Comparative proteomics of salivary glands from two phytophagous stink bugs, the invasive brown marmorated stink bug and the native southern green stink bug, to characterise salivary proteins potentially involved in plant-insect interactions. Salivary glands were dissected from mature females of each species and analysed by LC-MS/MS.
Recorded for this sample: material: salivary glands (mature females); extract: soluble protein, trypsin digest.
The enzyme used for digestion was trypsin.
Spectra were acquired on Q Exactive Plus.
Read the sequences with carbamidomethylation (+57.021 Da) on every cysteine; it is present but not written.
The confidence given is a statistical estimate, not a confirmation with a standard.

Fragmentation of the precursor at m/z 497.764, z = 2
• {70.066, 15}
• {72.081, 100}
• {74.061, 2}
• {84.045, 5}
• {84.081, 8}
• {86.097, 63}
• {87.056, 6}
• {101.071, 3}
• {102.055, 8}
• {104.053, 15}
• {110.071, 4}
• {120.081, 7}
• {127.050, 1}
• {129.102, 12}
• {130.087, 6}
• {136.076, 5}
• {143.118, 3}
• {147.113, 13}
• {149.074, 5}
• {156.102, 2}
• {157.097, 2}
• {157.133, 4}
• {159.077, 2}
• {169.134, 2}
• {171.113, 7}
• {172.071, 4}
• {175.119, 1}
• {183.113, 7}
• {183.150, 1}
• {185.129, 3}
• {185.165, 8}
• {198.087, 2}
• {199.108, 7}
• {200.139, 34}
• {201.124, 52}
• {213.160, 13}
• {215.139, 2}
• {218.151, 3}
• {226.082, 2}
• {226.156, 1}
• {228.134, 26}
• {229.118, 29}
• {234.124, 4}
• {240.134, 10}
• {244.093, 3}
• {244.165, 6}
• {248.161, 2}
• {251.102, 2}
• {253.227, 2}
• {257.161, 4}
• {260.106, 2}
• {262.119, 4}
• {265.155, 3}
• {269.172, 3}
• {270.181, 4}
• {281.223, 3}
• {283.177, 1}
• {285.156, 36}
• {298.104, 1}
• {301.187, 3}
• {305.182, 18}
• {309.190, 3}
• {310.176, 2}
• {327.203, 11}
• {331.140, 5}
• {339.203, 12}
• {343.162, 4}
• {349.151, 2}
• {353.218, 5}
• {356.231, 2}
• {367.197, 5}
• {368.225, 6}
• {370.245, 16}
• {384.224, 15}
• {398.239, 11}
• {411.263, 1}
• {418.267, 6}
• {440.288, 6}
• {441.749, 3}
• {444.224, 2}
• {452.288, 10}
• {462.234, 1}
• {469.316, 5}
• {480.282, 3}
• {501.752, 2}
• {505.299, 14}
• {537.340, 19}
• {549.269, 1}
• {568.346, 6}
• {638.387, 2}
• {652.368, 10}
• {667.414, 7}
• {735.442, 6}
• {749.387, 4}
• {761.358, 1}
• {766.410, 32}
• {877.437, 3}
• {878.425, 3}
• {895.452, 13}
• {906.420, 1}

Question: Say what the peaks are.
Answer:
y1: 147.113
y2: 218.151
y3: 305.182
y4: 418.267
y5: 505.299
y6: 652.368
y7: 766.410
y8: 895.452
b2: 229.118
b3: 343.162
y1-H2O: 129.102
y1-NH3: 130.087
y2-H2O: 200.139
y7-NH3: 749.387
y8-H2O: 877.437
y8-NH3: 878.425
a2: 201.124
SA internal: 159.077
EN-H2O internal: 226.082
NF-CO internal: 234.124
EN internal: 244.093
NF internal: 262.119
NFS-H2O internal: 331.140
NFS internal: 349.151
NFSI internal: 462.234
imm. V: 72.081
imm. E-H2O: 84.045
imm. K-NH3: 84.081
imm. L/I: 86.097
imm. N: 87.056
imm. E: 102.055
imm. F: 120.081

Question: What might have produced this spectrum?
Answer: VENFSISAK
Certainty: 99%
Could also be: none
Likely also present: GSLPTPPPVK (2+, m/z 496.79): y4 440.288, y5 537.340, y6 638.387, y7 735.442